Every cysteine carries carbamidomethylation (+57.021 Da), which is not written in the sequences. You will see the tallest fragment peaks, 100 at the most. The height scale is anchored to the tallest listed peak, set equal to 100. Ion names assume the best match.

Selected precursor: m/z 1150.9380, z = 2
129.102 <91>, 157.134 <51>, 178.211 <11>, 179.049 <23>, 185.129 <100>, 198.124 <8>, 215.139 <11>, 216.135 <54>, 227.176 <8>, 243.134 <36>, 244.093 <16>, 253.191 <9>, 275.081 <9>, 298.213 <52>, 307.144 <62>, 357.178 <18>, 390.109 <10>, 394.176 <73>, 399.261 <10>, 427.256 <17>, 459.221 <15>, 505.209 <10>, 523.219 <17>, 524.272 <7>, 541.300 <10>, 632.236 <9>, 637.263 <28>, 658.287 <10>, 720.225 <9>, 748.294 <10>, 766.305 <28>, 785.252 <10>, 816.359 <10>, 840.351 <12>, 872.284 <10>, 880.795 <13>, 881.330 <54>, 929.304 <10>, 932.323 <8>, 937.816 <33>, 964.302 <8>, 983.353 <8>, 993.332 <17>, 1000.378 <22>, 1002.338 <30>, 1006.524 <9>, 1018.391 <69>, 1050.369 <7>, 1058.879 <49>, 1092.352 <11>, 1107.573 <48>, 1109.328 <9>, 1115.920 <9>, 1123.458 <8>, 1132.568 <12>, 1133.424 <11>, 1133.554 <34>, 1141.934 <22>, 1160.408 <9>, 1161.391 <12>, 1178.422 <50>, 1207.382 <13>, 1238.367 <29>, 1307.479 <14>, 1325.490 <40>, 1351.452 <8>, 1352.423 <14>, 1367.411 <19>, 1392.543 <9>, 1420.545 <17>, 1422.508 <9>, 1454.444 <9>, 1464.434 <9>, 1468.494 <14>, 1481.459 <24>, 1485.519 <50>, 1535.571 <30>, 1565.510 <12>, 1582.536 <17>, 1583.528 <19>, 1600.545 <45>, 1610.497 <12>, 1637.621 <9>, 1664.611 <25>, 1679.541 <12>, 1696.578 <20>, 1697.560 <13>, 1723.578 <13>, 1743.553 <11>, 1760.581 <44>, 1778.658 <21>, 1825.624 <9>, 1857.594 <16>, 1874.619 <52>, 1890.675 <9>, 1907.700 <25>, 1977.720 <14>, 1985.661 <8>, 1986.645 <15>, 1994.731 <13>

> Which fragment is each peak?
185.129 b_2, 394.176 y_3, 1018.391 y_8, 307.144 y_2, 881.330 y_7, 216.135 internal-SK, 298.213 b_3, 1874.619 y_14, 157.134 a_2, 1485.519 y_11, 1178.422 y_9, 1058.879 y_16^2, 1600.545 y_12, 1760.581 y_13, 1325.490 y_10, 243.134 internal-LE, 937.816 y_14^2, 1002.338 y_15^2, 1535.571 b_12, 766.305 y_6, 637.263 y_5, 1907.700 b_15, 1664.611 b_13, 179.049 y_1, 1000.378 y_8-18, 1141.934 prec-18^2, 1778.658 b_14, 1583.528 y_12-17, 357.178 internal-LEN, 993.332 y_15-18^2, 523.219 y_4, 1582.536 y_12-18, 1420.545 b_11, 427.256 b_4, 244.093 internal-EN, 1857.594 y_14-17, 459.221 internal-NESK, 1986.645 y_15-17, 1977.720 b_16-17, 1307.479 y_10-18, 1468.494 y_11-17, 880.795 y_13^2, 1994.731 b_16, 1161.391 y_9-17, 215.139 internal-LE-28, 1743.553 y_13-17, 929.304 y_14-17^2, 505.209 y_4-18, 541.300 b_5, 816.359 b_7, 748.294 y_6-18, 390.109 internal-NCD, 872.284 y_13-17^2, 399.261 a_4, 1392.543 a_11, 1890.675 b_15-17, 275.081 internal-NC, 1160.408 y_9-18, 227.176 internal-LL, 198.124 internal-SK-18, 1123.458 b_9, 1985.661 y_15-18, 1050.369 y_16-17^2, 524.272 b_5-17

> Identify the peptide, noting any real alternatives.
ALLENCDCFCHDENESKC (confidence 99%)